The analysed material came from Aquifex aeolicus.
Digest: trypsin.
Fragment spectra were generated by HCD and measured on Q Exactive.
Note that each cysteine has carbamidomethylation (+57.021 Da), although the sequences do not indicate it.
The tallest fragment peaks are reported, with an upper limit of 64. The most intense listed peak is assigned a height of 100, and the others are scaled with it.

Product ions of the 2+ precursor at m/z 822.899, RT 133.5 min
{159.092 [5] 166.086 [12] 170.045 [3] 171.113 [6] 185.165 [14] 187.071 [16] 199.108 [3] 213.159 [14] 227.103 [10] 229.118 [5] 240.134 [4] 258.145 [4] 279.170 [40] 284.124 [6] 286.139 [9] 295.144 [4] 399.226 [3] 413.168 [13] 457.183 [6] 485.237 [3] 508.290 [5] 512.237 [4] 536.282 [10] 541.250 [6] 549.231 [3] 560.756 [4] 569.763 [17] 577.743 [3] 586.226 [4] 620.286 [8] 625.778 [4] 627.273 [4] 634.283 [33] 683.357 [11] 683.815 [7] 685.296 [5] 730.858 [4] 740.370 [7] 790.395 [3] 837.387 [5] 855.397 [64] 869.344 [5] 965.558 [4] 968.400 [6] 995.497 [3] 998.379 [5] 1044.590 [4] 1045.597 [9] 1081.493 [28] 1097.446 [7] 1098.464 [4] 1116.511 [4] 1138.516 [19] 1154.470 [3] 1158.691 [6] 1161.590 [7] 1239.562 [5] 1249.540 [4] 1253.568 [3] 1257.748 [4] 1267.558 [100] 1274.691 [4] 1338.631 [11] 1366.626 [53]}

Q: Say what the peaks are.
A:
- y1, 166.086
- b2, 171.113
- int LV-CO, 185.165
- int EG, 187.071
- int PE-CO, 199.108
- int LV, 213.159
- int PE, 227.103
- int VE, 229.118
- y2, 279.170
- int PEG, 284.124
- int GEV, 286.139
- b4, 399.226
- int PEGE, 413.168
- int HFGD, 457.183
- a5, 508.290
- int PEGEV, 512.237
- b5, 536.282
- b10²⁺, 541.250
- b11-H2O²⁺, 560.756
- b11²⁺, 569.763
- b12²⁺, 634.283
- b6, 683.357
- b13²⁺, 683.815
- b7, 740.370
- y7, 790.395
- b8-H2O, 837.387
- b8, 855.397
- b10, 1081.493
- b11, 1138.516
- a12, 1239.562
- b12-H2O, 1249.540
- b12, 1267.558
- a13, 1338.631
- b13, 1366.626

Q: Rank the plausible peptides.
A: GLVEHFGDPEGEVLF, secure

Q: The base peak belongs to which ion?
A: mz=1267.558; ion=b12; description=the first 12 residues (GLVEHFGDPEGE), charge 1+